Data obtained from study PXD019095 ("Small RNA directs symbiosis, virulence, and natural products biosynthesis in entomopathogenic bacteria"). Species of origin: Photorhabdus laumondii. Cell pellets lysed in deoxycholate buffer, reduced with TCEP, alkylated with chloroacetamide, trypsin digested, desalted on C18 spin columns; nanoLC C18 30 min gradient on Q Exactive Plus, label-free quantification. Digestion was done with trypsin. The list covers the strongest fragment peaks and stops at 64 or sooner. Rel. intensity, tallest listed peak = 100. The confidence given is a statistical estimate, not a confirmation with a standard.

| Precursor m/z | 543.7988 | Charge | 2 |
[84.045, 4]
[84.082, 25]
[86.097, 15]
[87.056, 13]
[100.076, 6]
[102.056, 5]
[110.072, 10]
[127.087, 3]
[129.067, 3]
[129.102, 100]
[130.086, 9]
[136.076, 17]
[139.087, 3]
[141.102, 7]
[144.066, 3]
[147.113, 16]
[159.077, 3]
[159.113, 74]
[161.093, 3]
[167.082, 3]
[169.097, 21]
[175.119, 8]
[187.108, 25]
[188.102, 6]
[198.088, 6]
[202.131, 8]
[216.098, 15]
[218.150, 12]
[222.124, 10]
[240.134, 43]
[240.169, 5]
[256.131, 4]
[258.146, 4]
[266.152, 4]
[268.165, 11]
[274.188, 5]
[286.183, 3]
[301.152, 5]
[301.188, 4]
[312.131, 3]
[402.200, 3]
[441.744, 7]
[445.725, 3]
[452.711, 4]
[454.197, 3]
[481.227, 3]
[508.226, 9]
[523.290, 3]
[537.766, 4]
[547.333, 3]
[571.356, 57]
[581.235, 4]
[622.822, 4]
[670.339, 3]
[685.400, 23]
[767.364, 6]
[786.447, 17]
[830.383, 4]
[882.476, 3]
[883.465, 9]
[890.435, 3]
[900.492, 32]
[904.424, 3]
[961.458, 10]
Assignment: SVNTNPTVVR
Certainty: confident
Alternatives: -
Elemental formula: C45H79N15O16 | Mass error: +0.1 ppm | Share of listed intensity explained: 41% | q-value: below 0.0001 | Source protein: Transcriptional regulator (GPY51_04530, A0A6L9JP62) | Protein positions: 33-42 | Protein's organism: Photorhabdus laumondii | Neutral mass: 1085.583 Da | Order not fixed by the main ion series: S1-V2, P6-V8
Fragment assignments: 87.056 -> imm. N, 159.113 -> a2, 169.097 -> b2-H2O, 175.119 -> y1, 187.108 -> b2, 274.188 -> y2, 286.183 -> y5(2+), 301.152 -> b3, 402.200 -> b4, 441.744 -> y8-H2O(2+), 571.356 -> y5, 685.400 -> y6, 786.447 -> y7, 882.476 -> y8-H2O, 883.465 -> y8-NH3, 900.492 -> y8